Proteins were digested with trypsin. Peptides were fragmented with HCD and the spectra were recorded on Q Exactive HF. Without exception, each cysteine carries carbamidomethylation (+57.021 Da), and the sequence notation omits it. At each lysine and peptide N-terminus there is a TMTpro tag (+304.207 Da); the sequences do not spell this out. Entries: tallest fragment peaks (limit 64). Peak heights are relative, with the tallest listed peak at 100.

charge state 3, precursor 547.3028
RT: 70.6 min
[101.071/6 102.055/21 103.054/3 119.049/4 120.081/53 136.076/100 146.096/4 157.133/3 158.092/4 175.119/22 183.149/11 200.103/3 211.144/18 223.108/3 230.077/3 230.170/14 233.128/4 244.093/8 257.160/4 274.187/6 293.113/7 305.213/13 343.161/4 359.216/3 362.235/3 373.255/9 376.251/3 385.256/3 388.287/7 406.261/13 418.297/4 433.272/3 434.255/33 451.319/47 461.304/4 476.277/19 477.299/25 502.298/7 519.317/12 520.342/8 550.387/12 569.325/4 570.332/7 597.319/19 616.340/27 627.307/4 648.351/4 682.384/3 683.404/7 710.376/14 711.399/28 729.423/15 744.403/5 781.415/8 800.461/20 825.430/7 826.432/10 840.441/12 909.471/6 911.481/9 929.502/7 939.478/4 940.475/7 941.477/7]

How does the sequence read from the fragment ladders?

The precursor at m/z 547.3028, charge 3+, has a neutral mass of 1638.887 Da.

Start at 19.018 (water plus a proton) and follow the y series from the C-terminus:
y1 175.119: +156.101 = R
y2 274.187: +99.068 = V
y3 373.255: +99.068 = V
y4 502.298: +129.043 = E
y5 616.340: +114.042 = N
y6 729.423: +113.083 = L/I
y7 800.461: +71.038 = A
y8 929.502: +129.041 = E
Interval from the last y ion to the full peptide (MH+): 710.39 = a gap of unknown composition

b ions in order from the N-terminus, measured from a proton (1.007):
b1 406.261: +405.254 = T with the terminal +304.21
b2 477.299: +71.038 = A
b4 711.399: +234.100 = a gap (could be A + Y, or F + S, or H + P, in either order)
b5 840.441: +129.042 = E
b6 911.481: +71.040 = A

Sequence with mass gaps: TA(234.100 Da)EALNEVVR. L stands for leucine or isoleucine, which have the same mass.

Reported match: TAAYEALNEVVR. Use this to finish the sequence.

The gap of 234.100 is AY, calculated 234.100.
Whole peptide: calculated 1638.890 Da, measured 1638.887.

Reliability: very strong, 99%
Annotated peaks: imm Y = 136.08 | b4 = 711.40 | y5 = 616.34 | b2 = 477.30 | y1 = 175.12 | imm E = 102.06 | y7 = 800.46 | y6 = 729.42 | b1 = 406.26 | tag ion = 305.21 | b5 = 840.44 | y3 = 373.26 | b6 = 911.48 | a3 = 520.34 | int NE = 244.09 | a4 = 683.40 | y4 = 502.30 | int YE = 293.11 | y8 = 929.50 | y2 = 274.19 | int NEV = 343.16 | y1-NH3 = 158.09 | y2-NH3 = 257.16